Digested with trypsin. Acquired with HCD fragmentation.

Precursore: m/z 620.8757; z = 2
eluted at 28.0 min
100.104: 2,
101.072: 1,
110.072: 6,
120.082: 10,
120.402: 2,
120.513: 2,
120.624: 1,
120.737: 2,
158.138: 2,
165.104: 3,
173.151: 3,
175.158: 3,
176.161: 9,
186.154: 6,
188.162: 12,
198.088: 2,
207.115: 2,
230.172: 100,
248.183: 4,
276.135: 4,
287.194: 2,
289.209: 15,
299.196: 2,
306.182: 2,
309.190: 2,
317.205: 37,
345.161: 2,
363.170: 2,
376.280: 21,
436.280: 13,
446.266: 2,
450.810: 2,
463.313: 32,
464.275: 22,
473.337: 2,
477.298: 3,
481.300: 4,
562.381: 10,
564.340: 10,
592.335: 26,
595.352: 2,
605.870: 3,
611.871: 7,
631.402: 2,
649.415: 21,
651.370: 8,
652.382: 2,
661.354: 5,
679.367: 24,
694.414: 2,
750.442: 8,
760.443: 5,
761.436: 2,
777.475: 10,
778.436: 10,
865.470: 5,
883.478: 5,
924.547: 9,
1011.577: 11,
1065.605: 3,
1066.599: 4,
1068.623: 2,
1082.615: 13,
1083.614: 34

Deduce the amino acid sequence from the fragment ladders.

Neutral mass 1239.737 Da (precursor m/z 620.8757, 2+).

y series, C-terminal end first, starting from the mass of water plus a proton (19.018):
y1 376.280: +357.262 = K(+229.16)
y2 463.313: +87.033 = S
y3 562.381: +99.068 = V
y4 649.415: +87.034 = S
y5 777.475: +128.060 = Q
y6 924.547: +147.072 = F
What remains between the final y ion and the whole peptide (MH+)? 316.20 = S with the terminal +229.16

The b ions, taken from the N-terminus, build up from a proton (1.007):
b1 317.205: +316.198 = S with the terminal +229.16
b2 464.275: +147.070 = F
b3 592.335: +128.060 = Q
b4 679.367: +87.032 = S
b5 778.436: +99.069 = V
b6 865.470: +87.034 = S
What remains between the final b ion and the whole peptide (MH+, less water)? 357.26 = K(+229.16)

The matching sequence is (+229.16)-SFQSVSK(+229.16), which has a calculated mass of 1239.723 Da.

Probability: 99%
Fragment assignments: 230.172 intact tag | 317.205 b1 | 463.313 y2 | 592.335 b3 | 679.367 b4 | 464.275 b2 | 376.280 y1 | 649.415 y4 | 289.209 a1 | 436.280 a2 | 120.082 imm. F | 777.475 y5 | 778.436 b5 | 564.340 a3 | 562.381 y3 | 924.547 y6 | 651.370 a4 | 750.442 a5 | 611.871 precursor-H2O²⁺ | 760.443 y5-NH3 | 661.354 b4-H2O | 865.470 b6 | 276.135 FQ internal | 446.266 b2-H2O | 363.170 FQS internal | 345.161 FQS-H2O internal | 631.402 y4-H2O | 101.072 imm. Q